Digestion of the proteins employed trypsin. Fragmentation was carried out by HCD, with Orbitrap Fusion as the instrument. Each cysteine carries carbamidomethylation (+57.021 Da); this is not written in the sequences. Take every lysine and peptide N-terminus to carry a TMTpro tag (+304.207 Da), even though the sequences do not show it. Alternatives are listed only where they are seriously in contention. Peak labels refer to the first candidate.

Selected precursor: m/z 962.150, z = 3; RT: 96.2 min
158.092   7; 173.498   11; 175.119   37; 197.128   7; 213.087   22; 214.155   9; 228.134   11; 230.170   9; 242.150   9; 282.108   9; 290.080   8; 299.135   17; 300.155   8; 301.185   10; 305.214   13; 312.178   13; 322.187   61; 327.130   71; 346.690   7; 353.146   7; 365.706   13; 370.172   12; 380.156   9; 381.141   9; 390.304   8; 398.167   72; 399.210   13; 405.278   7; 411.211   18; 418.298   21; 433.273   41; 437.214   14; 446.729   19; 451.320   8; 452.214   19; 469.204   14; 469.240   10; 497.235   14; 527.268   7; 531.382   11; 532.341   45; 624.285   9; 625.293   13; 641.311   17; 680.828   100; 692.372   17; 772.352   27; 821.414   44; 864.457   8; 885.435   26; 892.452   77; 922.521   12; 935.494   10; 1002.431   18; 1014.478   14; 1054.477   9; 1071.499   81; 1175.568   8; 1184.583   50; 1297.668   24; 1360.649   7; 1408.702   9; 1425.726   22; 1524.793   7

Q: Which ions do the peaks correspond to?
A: y1 175.119; y2 312.178; y3 399.210; y4 527.268; y5 641.311; y6 772.352; y7 885.435; y8 1014.478; y9 1071.499; y10 1184.583; y11 1297.668; y12 1425.726; y13 1524.793; b1 433.273; b2 532.341; b3 692.372; b4 821.414; b5 892.452; b8 1175.568; b10 1360.649; y1-NH3 158.092; y5-NH3 624.285; y9-NH3 1054.477; y12-NH3 1408.702; a1 405.278; a5 864.457; internal PD 213.087; internal QL-CO 214.155; internal VQ 228.134; internal QL 242.150; internal CE 290.080; internal LGE 300.155; internal PDN 327.130; internal APDN 398.167; internal PDNAV 497.235; internal PDNAVQ 625.293; whole tag 305.214

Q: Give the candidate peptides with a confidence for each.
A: QVCEAAPDNAVQLLGELMNQSHR (99%)

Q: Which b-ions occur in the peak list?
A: b1, b2, b3, b4, b5, b8 and b10.